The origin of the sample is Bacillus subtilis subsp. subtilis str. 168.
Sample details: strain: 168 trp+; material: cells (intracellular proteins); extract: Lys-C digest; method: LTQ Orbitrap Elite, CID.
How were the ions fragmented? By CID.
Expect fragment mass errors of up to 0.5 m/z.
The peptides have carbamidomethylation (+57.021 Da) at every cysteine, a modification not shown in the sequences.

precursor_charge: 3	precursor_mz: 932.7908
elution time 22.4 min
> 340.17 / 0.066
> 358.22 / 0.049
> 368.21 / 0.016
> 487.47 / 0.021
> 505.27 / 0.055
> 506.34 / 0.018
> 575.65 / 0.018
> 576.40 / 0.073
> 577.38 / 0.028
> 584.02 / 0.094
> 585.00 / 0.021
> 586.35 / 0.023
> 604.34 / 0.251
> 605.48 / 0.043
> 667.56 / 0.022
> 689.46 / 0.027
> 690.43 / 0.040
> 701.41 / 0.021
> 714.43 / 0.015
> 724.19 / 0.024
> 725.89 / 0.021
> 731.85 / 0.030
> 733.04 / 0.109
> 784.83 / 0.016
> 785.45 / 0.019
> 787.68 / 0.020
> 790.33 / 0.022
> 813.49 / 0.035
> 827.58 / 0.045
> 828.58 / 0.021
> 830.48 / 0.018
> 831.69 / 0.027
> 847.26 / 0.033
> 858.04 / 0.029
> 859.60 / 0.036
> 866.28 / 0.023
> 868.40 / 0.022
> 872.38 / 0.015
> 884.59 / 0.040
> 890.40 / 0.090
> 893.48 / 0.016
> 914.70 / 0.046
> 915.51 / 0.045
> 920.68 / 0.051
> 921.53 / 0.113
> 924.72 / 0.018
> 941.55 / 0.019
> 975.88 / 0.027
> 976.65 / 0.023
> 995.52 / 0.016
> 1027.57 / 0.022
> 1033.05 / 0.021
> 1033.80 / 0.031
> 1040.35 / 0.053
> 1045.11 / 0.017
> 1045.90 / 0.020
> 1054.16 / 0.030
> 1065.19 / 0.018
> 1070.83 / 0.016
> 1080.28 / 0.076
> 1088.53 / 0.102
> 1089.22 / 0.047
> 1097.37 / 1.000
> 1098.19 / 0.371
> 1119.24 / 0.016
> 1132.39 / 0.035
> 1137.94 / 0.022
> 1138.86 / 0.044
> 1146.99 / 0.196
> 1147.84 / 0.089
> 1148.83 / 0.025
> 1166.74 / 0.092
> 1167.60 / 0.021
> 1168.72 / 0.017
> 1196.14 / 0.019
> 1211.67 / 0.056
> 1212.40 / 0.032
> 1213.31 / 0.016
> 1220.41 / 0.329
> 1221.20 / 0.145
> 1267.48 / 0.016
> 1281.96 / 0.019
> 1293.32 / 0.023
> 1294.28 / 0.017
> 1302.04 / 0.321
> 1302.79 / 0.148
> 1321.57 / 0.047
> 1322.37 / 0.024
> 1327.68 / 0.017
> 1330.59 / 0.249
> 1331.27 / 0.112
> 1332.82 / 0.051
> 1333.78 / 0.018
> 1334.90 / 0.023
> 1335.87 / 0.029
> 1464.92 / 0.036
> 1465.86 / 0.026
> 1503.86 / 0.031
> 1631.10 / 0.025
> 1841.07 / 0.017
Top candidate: HGYFVPQQFNNPSNPEIHRQTTGK (99%)
Formula: C124H182N38O37
Calculated mass: 2795.3528 Da
Precursor mass error: -0.8 ppm
Cleavages seen: 12 of 23
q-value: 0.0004
Organism: Bacillus subtilis
Precursor neutral mass: 2795.351 Da
Peaks accounted for: y19++ = 1097.37, y21++ = 1220.41, y22++ = 1302.04, b5 = 604.34, y23++ = 1330.59, y20++ = 1146.99, y13++ = 733.04, y19-H2O++ or y19-NH3++ = 1088.53, y10++ = 584.02, y10 = 1166.74, b3-H2O = 340.17, b4 = 505.27, b11 = 1332.82, b3 = 358.22, y7 = 827.58, b5 M+1 = 605.48, y6 = 690.43, y13 = 1464.92, b19++ = 1132.39, y15++ = 847.26, b18++ = 1054.16, y13 M+1 = 1465.86, b5-H2O = 586.35, b6 = 701.41, y10 M+1 = 1167.60, y7 M+1 = 828.58, b11 M+1 = 1333.78, b4 M+1 = 506.34